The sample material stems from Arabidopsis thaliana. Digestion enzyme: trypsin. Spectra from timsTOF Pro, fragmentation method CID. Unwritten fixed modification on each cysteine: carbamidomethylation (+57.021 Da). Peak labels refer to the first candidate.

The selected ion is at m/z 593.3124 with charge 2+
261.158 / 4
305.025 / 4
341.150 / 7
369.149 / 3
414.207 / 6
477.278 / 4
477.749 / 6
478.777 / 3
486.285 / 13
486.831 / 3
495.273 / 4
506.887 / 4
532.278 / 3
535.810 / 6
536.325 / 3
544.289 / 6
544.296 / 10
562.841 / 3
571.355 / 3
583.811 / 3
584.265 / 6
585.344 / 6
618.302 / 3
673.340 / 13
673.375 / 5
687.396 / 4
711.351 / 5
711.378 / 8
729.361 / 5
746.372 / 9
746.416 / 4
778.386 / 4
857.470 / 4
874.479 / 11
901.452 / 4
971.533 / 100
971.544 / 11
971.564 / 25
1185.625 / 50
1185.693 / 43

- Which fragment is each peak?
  {"261.158": "y2 +NK", "618.302": "y5 +ELD", "746.372": "y6 +Q", "874.479": "y7 +K", "971.533": "y8 +P", "535.810": "y9^2 +V", "729.361": "y6-NH3", "477.749": "y8-NH3^2", "1185.625": "p", "711.378": "internal PKQELD"}

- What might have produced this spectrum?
  DVPKQELDNK
Match confidence: 0.98

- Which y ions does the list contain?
  y2, y5, y6, y7, y8 and y9.

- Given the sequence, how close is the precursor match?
  The calculated m/z is 593.3091, so the error is +5.5 ppm.

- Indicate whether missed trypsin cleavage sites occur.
  1 altogether: after K4.

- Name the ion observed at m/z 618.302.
  Peak at m/z 618.302, assigned y5: the last 5 residues (ELDNK), charge 1+.